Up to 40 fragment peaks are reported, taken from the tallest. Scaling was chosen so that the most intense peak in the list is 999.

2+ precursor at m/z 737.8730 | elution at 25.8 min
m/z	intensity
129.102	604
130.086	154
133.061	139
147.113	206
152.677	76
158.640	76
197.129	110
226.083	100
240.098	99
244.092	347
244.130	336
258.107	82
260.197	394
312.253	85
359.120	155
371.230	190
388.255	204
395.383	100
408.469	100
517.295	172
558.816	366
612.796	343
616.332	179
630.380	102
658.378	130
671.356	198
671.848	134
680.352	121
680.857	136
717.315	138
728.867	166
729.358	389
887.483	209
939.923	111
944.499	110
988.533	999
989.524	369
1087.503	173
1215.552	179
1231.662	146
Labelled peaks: {"147.113": "y(1)+", "260.197": "y(2)+", "388.255": "y(3)+", "517.295": "y(4)+", "630.380": "y(5)+", "887.483": "y(7)+", "988.533": "y(8)+", "558.816": "y(9)++", "1231.662": "y(10)+", "616.332": "y(10)++", "680.352": "y(11)++", "244.092": "b(2)+", "359.120": "b(3)+", "717.315": "b(6)+", "1087.503": "b(9)+", "1215.552": "b(10)+", "129.102": "y(1)-H2O+", "130.086": "y(1)-NH3+", "371.230": "y(3)-NH3+", "671.356": "y(11)-H2O++", "671.848": "y(11)-NH3++", "226.083": "b(2)-H2O+", "728.867": "parent-H2O++", "729.358": "parent-NH3++", "240.098": "internal EQ-H2O", "244.130": "internal DK", "258.107": "internal EQ", "680.857": "y(11)++ isotope"}
Matches: {"DQDKTEQLEQLK": "99%"}
Mods: none
Chemical formula: C61H103N17O25
Theoretical neutral mass: 1473.7311 Da
Explained intensity: 79%
Cleavages seen: 11 of 11
Species: Homo sapiens
Observed mass: 1473.731 Da
Residues the ladder does not order: none

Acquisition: The sample was obtained from Homo sapiens. Fragmentation: HCD.